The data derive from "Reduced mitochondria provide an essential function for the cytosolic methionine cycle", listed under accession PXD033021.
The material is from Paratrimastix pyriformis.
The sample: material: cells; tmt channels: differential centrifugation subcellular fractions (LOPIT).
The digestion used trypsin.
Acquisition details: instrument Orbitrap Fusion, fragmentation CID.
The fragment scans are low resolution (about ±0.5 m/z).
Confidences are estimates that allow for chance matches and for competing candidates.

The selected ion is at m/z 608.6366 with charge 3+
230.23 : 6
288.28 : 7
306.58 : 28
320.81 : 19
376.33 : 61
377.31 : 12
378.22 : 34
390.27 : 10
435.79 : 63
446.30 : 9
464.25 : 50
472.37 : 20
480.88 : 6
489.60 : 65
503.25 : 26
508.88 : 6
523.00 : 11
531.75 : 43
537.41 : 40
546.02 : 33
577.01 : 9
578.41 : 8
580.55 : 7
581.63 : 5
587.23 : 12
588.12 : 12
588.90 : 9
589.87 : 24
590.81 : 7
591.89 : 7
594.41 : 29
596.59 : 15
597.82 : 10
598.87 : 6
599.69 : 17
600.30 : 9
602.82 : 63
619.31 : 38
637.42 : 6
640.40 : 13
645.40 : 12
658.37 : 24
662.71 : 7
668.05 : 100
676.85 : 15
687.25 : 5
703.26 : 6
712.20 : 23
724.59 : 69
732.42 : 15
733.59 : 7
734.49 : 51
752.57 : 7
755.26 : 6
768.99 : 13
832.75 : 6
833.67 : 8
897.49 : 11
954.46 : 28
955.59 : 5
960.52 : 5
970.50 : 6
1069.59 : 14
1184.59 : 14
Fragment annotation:
y2	288.28
y4	472.37
y5	619.31
y6	734.49
y7	897.49
y8	954.46
y9	1069.59
y10	1184.59
b1	390.27
b2	503.25
b3	640.40
b3^2+	320.81
b4	755.26
b4^2+	378.22
b5^2+	435.79
b6^2+	464.25
b7^2+	546.02
b9^2+	676.85
b10^2+	712.20
b11^2+	768.99
b8-H2O^2+	594.41
b9-H2O^2+	668.05
b10-H2O^2+	703.26
p-H2O^3+	602.82
y8 isotope	955.59
Proposed peptide: (tmt)-C(cam)LHDN(deam)GYDFAIIR - 99%
Molecular formula: C78[13C]4H123N20[15N]O24S
Precursor mass error: +0.3 ppm
Matched intensity: 53%
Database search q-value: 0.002
Protein match: Glycoside hydrolase family 25 protein (PAPYR_7846, A0ABQ8UC13)
Neutral mass: 1822.888 Da
Residues whose order the peaks leave open: I12-R13